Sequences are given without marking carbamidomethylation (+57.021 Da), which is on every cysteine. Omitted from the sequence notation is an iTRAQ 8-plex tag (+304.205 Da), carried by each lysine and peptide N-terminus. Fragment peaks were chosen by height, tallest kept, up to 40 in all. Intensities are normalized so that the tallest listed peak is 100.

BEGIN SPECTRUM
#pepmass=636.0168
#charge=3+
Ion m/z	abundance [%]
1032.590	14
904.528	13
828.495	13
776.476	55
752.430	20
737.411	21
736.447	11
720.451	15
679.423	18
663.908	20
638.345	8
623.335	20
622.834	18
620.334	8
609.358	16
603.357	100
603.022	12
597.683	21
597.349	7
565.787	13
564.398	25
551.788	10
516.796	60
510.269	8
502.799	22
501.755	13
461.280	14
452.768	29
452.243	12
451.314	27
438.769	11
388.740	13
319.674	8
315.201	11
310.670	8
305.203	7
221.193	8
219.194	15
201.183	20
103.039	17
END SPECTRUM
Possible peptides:
  RVS[Phospho]FQQPDLK (confidence 99%)
PTMs: phosphorylation on S3 | Molecular formula: C68[13C]14H137N22[15N]2O25P | Mass error: -2.6 ppm | Explained intensity: 56% | Residues the ladder does not order: R1-F4
Marked peaks: b3-H3PO4(2+) (315.201) | y4(2+) (388.740) | y1 (451.314) | y5(2+) (452.768) | b5(2+) (501.755) | y6(2+) (516.796) | y2 (564.398) | b6(2+) (565.787) | prec-H3PO4(3+) (603.357) | b8-H3PO4(2+) (622.834) | b8-H3PO4(2+) isotope (623.335) | y3 (679.423) | y4 (776.476) | y5 (904.528) | y6 (1032.590)

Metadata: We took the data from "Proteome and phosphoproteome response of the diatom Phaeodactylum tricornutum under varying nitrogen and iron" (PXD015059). The sample comes from Phaeodactylum tricornutum. Experimental condition: material: cells; fraction: fraction 3. These spectra were measured on LTQ Orbitrap Velos.